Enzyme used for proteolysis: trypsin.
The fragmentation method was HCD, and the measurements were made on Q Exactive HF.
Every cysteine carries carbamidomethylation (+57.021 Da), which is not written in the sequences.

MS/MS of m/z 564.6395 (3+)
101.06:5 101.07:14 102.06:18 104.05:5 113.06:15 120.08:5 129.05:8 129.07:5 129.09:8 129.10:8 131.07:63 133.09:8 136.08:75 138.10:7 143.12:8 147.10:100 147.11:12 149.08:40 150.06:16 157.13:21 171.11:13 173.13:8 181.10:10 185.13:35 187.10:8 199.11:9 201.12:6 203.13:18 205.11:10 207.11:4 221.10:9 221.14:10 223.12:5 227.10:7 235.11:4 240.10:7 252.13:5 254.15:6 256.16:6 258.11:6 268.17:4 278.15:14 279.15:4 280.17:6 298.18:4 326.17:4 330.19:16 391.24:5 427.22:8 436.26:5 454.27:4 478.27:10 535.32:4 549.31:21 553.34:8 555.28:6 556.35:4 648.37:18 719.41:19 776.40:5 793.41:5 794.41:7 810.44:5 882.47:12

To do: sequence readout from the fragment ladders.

Precursor m/z = 564.6395, charge = 3+, neutral mass = 1690.897 Da.

y series | from C-terminus | start H2O + H+ (19.018):
y1 147.11: +128.09 = K
y2 278.15: +131.04 = M
y3 391.24: +113.09 = L/I
y4 478.27: +87.03 = S
y5 549.31: +71.04 = A
y6 648.37: +99.06 = V
y7 719.41: +71.04 = A
y8 882.47: +163.06 = Y
From the final y ion to the whole peptide (MH+): 809.43 = an unassigned stretch

Stepping through the b ions from the N-terminus, beginning from a proton (1.007):
b2 185.13: +184.12 = a mass that would fit A + L/I
b3 256.16: +71.03 = A
b5 454.27: +198.11 = a mass that would fit P + T
b6 553.34: +99.07 = V
b8 810.44: +257.10 = a mass that would fit A + W, or C(+57.02) + P, or E + Q

So far the sequence reads <gap 184.12>A<gap 198.11>V<gap 257.10>YAVASLMK, with masses in place of the unread parts. Each L may be isoleucine.

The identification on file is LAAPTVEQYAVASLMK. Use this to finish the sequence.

184.12 Da is LA, whose residues add up to 184.121.
198.11 Da is PT, whose residues add up to 198.100.
257.10 Da is EQ, whose residues add up to 257.101.
The whole peptide comes to 1690.896 Da, against 1690.897 measured.

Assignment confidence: 99%
Peaks accounted for: 147.11 y1; 278.15 y2; 391.24 y3; 478.27 y4; 549.31 y5; 648.37 y6; 719.41 y7; 882.47 y8; 185.13 b2; 256.16 b3; 454.27 b5; 553.34 b6; 810.44 b8; 129.10 y1-H2O; 436.26 b5-H2O; 535.32 b6-H2O; 793.41 b8-NH3; 157.13 a2; 280.17 internal PTV-H2O; 298.18 internal PTV; 427.22 internal PTVE; 555.28 internal PTVEQ; 101.07 imm. Q; 102.06 imm. E; 104.05 imm. M; 136.08 imm. Y